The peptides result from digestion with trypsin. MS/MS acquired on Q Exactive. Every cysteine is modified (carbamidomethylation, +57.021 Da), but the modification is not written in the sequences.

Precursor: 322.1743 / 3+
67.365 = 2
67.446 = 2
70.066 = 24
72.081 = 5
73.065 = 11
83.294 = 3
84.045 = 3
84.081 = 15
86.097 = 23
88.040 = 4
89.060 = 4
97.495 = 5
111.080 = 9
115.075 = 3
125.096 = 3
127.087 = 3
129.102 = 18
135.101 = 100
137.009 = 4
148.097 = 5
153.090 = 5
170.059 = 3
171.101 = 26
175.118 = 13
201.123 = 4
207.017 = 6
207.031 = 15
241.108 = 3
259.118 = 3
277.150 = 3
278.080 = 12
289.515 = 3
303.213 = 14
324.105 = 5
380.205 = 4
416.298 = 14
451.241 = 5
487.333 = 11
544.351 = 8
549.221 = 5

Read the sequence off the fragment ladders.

The neutral mass of the precursor (m/z 322.1743, 3+) is 963.501 Da.

Start at 19.018 (water plus a proton) and follow the y series from the C-terminus:
y1 175.118: +156.100 = R
y2 303.213: +128.095 = K
y3 416.298: +113.085 = L/I
y4 487.333: +71.035 = A
y5 544.351: +57.018 = G
Remainder from the last y ion to MH+: 420.16 = an open gap

b-ion series, N-terminus onward, starting at 1.007 (a proton):
b2 324.105: +323.098 = a mass that would fit C(+57.02) + Y
b? 549.221: +225.116 = a mass that would fit P + Q
MH+ - H2O - last b ion: 397.28 = an open gap

Joining the ladders at b 324.105 and y 544.351: 97.06 = P

Sequence with mass gaps: (323.098 Da)PGALKR. Each L may be isoleucine.

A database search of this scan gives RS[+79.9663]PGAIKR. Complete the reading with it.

- RS[+79.9663]: calculated 323.099, observed 323.098
The peptide's calculated mass is 963.502 Da.

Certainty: firm
Annotation:
70.066  P immonium
84.081  K-NH3 immonium
86.097  L/I immonium
175.118  y1+
289.515  prec-H3PO4+++
303.213  y2+
324.105  b2+
380.205  b4-H3PO4+
416.298  y3+
451.241  b5-H3PO4+
487.333  y4+
544.351  y5+
549.221  b5+